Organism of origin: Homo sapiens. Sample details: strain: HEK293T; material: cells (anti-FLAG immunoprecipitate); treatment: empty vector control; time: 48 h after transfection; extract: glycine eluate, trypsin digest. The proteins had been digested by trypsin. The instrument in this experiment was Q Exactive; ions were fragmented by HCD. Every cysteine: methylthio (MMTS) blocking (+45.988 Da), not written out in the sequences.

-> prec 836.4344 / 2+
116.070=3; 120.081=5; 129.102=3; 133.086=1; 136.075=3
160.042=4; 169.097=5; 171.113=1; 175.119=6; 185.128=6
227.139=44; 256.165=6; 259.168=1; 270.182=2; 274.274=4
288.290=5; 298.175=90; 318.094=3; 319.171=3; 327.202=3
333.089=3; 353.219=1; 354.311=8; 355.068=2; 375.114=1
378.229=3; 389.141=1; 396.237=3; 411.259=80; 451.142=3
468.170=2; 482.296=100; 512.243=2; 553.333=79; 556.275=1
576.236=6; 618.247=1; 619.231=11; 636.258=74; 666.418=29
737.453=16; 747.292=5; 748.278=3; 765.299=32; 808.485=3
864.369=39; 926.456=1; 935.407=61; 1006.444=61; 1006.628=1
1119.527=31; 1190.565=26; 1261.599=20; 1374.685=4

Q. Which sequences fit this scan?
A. [Acetyl]-ALALAALAAVEPACGSR
Match probability: 99%

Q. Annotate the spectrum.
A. b5 482.296, b3 298.175, b4 411.259, b6 553.333, y6 636.258, y9 935.407, y10 1006.444, b2 227.139, y8 864.369, y7 765.299, y11 1119.527, b7 666.418, y12 1190.565, y13 1261.599, b8 737.453, y6-NH3 619.231, y1 175.119, int(LA) 185.128, int(ALA) 256.165, int(PA) 169.097, y7-H2O 747.292, y14 1374.685, y3 319.171, y4-NH3 451.142, int(PAC) 318.094, int(ALAA) 327.202, y7-NH3 748.278, b9 808.485, y4 468.170, a3 270.182, int(PACG) 375.114, y6-H2O 618.247, int(AV) 171.113

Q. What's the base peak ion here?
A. Peak m/z 482.296 -> b5: the first 5 residues (ALALA), charge 1+.

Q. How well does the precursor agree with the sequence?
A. Using the theoretical m/z of 836.4315, one obtains an error of +3.5 ppm.